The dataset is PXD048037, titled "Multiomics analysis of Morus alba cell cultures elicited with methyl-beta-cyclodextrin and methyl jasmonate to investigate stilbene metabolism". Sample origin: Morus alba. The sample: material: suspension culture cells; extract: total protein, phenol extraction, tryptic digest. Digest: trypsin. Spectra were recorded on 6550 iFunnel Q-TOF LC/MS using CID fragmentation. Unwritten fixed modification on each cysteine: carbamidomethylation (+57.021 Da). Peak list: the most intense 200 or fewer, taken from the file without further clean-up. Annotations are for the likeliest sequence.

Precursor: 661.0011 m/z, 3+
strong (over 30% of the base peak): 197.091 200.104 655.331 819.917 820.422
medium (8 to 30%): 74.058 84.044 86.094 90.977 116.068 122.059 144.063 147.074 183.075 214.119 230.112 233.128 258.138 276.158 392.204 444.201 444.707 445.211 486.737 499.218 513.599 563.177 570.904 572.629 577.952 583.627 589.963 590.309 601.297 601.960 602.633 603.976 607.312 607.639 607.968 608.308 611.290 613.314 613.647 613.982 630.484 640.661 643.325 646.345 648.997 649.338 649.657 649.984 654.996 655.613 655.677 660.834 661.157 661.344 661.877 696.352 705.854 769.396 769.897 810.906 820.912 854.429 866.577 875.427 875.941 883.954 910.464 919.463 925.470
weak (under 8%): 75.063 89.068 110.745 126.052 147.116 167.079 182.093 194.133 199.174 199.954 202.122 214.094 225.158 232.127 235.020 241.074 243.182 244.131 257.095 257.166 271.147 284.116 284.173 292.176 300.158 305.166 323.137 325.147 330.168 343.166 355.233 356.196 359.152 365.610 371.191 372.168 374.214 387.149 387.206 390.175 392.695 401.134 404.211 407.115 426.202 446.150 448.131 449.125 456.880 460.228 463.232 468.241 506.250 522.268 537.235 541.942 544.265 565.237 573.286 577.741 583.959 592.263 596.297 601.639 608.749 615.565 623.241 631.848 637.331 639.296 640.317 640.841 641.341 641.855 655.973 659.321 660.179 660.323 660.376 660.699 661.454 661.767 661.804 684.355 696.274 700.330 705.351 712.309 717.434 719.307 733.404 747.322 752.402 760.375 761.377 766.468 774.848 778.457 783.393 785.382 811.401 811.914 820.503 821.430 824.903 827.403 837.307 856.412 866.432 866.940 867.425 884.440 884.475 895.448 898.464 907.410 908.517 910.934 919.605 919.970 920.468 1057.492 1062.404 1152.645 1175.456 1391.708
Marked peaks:
  276.158 y2 +EK
  404.211 y3 +Q
  646.345 y5 +LE
  783.393 y6 +H
  392.204 y6^2+
  854.429 y7 +A
  925.470 y8 +A
  463.232 y8^2+
  640.841 y11^2+ +ELL
  705.351 y12^2+ +E
  769.396 y13^2+ +Q
  819.917 y14^2+ +T
  883.954 y15^2+ +Q
  919.463 y16^2+ +A
  613.314 y16^3+
  144.063 b1 +[+42.0106]-T
  343.166 b3 +AQ
  444.201 b4 +T
  631.848 y11-H2O^2+
  1391.708 y12-H2O
  696.352 y12-H2O^2+
  760.375 y13-H2O^2+
  810.906 y14-H2O^2+
  875.427 y15-NH3^2+
  910.464 y16-H2O^2+
  910.934 y16-NH3^2+
  197.091 b2-H2O
  325.147 b3-H2O
  426.202 b4-H2O
  659.321 b12-H2O^2+
  654.996 parent-H2O^3+
  655.331 parent-NH3^3+
  359.152 internal-TQE
  371.191 internal-LEQ
  387.149 internal-QEE
  84.044 E-H2O immonium
  86.094 L/I immonium
  613.647 y16^3+ isotope
  613.982 y16^3+ 2nd isotope
  641.341 y11^2+ isotope
  769.897 y13^2+ isotope
  811.401 y14-H2O^2+ isotope
  820.422 y14^2+ isotope
  919.970 y16^2+ isotope
  920.468 y16^2+ 2nd isotope
Rank 1: [+42.0106]-TAQTQEELLAAHLEQEK (almost certain)
Elemental formula: C84H137N23O32
Error: +0.7 ppm
Backbone bonds with an ion: 12 of 16
From protein: Nascent polypeptide-associated complex subunit alpha-like protein (L484_002489, W9S3Y1)
Measured neutral mass: 1979.981 Da
Stretches of unproven order: E7-L9, L13-E14, E16-K17